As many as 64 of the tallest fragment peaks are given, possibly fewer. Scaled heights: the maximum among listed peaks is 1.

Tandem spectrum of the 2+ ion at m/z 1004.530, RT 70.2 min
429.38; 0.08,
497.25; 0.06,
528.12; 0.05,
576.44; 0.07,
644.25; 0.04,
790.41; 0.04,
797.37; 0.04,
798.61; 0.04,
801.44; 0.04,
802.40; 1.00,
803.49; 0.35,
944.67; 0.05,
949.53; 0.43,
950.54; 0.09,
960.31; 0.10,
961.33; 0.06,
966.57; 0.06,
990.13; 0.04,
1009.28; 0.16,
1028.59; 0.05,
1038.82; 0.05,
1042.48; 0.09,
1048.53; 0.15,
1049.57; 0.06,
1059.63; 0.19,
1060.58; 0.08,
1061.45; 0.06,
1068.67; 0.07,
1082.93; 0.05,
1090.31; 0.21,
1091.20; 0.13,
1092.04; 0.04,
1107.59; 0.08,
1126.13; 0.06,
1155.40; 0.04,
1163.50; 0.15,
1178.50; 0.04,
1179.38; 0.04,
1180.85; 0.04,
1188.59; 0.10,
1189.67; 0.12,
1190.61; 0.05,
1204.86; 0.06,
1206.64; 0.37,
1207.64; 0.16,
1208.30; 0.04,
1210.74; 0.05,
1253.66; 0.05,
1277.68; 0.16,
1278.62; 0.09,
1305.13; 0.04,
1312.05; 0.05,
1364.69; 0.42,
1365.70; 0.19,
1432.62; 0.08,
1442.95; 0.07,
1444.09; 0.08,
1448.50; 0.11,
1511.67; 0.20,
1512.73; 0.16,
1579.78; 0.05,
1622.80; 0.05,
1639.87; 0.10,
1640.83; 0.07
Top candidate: IGVVQFSNDVFPEFYLK[Label:13C(6)] (prob. 99%)
Monoisotopic mass: 2007.0449 Da
Intensity explained: 72%
Bonds covered: 10 of 16
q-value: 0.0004
From protein: Collagen alpha-3(VI) chain (Col6a3, E9PWQ3)
Residues: 1472-1488
Protein's organism: Mus musculus
Precursor neutral mass: 2007.045 Da
Annotation: 429.38 y3; 576.44 y4; 802.40 y6; 949.53 y7; 1048.53 y8; 1163.50 y9; 1277.68 y10; 1364.69 y11; 1511.67 y12; 1639.87 y13; 497.25 b5; 644.25 b6; 960.31 b9; 1059.63 b10; 1206.64 b11; 1432.62 b13; 1579.78 b14; 1622.80 y13-NH3; 1042.48 b10-NH3; 1188.59 b11-H2O; 1189.67 b11-NH3; 803.49 y6 isotope; 950.54 y7 isotope; 961.33 b9 isotope; 1049.57 y8 isotope; 1060.58 b10 isotope; 1190.61 b11-NH3 isotope; 1207.64 b11 isotope; 1278.62 y10 isotope; 1365.70 y11 isotope; 1512.73 y12 isotope; 1640.83 y13 isotope

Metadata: organism=Mus musculus. Sample details: treatment: pulsed SILAC heavy lysine diet. The enzyme used for digestion was trypsin. The fragments were produced by CID. Fragment m/z values are accurate only to about 0.5.